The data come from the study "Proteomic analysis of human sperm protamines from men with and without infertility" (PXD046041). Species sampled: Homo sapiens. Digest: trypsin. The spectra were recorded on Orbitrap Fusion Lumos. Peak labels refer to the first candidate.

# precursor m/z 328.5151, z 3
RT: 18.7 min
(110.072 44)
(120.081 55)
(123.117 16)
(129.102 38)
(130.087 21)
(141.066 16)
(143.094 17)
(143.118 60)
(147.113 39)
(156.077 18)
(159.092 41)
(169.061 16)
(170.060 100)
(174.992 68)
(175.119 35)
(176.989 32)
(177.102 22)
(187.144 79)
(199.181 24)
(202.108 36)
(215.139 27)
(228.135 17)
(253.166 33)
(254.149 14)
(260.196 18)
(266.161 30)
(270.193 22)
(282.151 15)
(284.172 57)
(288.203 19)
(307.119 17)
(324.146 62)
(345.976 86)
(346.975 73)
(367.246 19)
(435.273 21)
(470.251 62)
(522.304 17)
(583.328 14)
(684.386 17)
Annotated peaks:
147.113: y1+
284.172: y2+
470.251: y3+
684.386: y5+
129.102: y1-H2O+
130.087: y1-NH3+
266.161: y2-H2O+
169.061: b2-H2O+
110.072: imm(H)
159.092: imm(W)
Peptide: EGLTLWHK
Confidence in the match: 99%
Mods: none; Calculated monoisotopic mass: 982.5236 Da; Explained intensity: 26%; Backbone bonds with an ion: 4 of 7; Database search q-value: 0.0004; Protein: A-kinase anchor protein 3 (AKAP3, O75969); Location: 456-463; Order taken from the database: E1-L3, T4-L5